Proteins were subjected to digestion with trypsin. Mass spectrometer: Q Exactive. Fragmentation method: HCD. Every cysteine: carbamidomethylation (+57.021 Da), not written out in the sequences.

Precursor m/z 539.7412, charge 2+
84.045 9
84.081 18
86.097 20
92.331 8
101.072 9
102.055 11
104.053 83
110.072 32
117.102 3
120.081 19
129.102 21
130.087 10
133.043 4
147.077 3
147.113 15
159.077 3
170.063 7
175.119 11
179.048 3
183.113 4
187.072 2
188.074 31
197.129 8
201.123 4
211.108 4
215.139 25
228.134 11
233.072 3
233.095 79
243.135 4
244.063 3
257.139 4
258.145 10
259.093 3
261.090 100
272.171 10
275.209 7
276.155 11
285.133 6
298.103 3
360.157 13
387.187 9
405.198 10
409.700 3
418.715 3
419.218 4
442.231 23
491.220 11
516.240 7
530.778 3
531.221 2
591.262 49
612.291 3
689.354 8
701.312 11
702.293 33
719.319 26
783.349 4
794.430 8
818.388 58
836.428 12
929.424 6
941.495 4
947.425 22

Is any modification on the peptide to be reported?
No, none to report.

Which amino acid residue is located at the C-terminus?
Lysine [K].

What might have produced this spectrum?
* MEVQGEEEK (99%)

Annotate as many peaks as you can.
147.11 y1 +K, 276.16 y2 +E, 405.20 y3 +E, 591.26 y5 +GE, 719.32 y6 +Q, 818.39 y7 +V, 409.70 y7++, 947.43 y8 +E, 261.09 b2 +ME, 360.16 b3 +V, 129.10 y1-H2O, 130.09 y1-NH3, 258.15 y2-H2O, 387.19 y3-H2O, 701.31 y6-H2O, 702.29 y6-NH3, 929.42 y8-H2O, 233.10 a2, 531.22 precursor-NH3++, 159.08 GE-CO internal, 187.07 GE internal, 228.13 VQ internal, 259.09 EE internal, 84.05 immonium E-H2O, 84.08 immonium K-NH3, 101.07 immonium Q, 102.06 immonium E, 104.05 immonium M

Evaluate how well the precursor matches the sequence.
m/z (calc) = 539.7397; error = +2.8 ppm.

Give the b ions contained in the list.
b2 and b3.

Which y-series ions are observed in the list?
y1, y2, y3, y5, y6, y7 and y8.